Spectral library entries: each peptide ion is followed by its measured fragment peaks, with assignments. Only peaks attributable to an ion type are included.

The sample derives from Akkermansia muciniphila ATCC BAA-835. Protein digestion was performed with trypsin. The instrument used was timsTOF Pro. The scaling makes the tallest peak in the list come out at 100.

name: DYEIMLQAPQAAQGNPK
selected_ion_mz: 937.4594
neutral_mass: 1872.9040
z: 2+
m_z: [910.470,521.222,652.262,981.511,765.346,964.441,408.139,1873.904,1109.568,893.403,415.229,1466.771,543.286,614.321,685.355,1222.653,1595.809,279.097,358.208,251.105,813.422,677.354,624.267,893.441,406.195,486.270]
rel_int: [100,59,56,47,46,45,42,36,29,22,16,14,13,13,11,10,8,7,7,6,6,5,5,4,4,4]
label: ["y9","b4","b5","y10","b6","b8","b3","prec","y11","b7","y4","y14","y5","y6","y7","y12","y15","b2","y3","a2","y8","y13++","a5","y9-NH3","int. YEI","int. IMLQ"]
Chance of being right: 99%

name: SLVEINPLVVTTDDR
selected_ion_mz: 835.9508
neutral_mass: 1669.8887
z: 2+
m_z: [1015.543,706.330,542.313,735.898,656.354,506.215,429.233,1129.579,866.488,607.266,677.846]
rel_int: [100,38,36,31,28,25,21,15,15,13,11]
label: ["y9","y6","b5","y13++","b6","y4","b4","y10","b8","y5","y12-NH3++"]
Chance of being right: 99%

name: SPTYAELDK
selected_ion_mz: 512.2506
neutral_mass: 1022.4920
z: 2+
m_z: [936.466,738.363,839.409,1023.498,575.302,720.360,821.407,503.744,375.223,562.247,849.394,465.199,262.143,877.393,286.141,431.192,358.159,364.148,557.292,449.206]
rel_int: [100,66,63,58,49,17,17,10,9,9,7,7,6,5,4,4,4,3,3,3]
label: ["y8","y6","y7","prec","y5","y6-H2O","y7-H2O","prec-NH3++","y3","int. PTYAE","a8","int. TYAE","y2","b8","b3","b4-H2O","int. ELD","int. YAE","y5-H2O","b4"]
Chance of being right: 99%

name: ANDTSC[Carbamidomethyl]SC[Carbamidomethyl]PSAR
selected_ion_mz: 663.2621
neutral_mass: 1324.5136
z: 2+
m_z: [430.240,837.330,677.297,654.764,590.270,924.358,649.224,301.117,413.214,1025.412,561.718,654.261,402.169,374.163,736.242]
rel_int: [100,73,55,44,35,34,26,13,11,11,10,10,9,9,9]
label: ["y4","y7","y6","prec-NH3++","y5","y8","b6","b3","y4-NH3","y9","y10-H2O++","prec-H2O++","b4","a4","b7"]
Chance of being right: 99%